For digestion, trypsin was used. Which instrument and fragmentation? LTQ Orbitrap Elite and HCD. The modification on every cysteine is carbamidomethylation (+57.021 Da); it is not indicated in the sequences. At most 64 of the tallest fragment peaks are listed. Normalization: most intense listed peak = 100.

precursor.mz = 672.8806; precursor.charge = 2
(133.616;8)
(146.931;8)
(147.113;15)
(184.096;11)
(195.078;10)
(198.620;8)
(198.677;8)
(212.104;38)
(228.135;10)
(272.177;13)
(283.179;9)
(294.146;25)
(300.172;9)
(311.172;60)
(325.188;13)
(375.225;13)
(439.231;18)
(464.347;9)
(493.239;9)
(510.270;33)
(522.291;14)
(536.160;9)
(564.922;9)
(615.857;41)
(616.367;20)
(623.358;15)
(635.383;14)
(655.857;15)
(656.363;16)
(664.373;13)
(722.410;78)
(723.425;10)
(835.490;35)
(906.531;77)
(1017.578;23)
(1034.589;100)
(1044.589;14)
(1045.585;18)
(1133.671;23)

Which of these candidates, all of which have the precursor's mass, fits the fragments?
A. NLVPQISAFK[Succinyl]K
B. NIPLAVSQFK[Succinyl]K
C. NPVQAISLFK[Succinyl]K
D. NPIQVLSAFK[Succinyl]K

Chosen: C (NPVQAISLFK[Succinyl]K).

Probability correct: 0.95
Annotation: 1034.59 (y8), 722.41 (y5), 906.53 (y7), 311.17 (b3), 615.86 (y10++), 212.10 (b2), 835.49 (y6), 510.27 (b5), 294.15 (b3-NH3), 1133.67 (y9), 439.23 (b4), 147.11 (y1), 623.36 (b6), 635.38 (y4), 522.29 (y3), 664.37 (prec-NH3++), 325.19 (int(PVQ)), 375.23 (y2), 195.08 (b2-NH3), 228.14 (int(VQ)), 493.24 (b5-NH3), 283.18 (a3)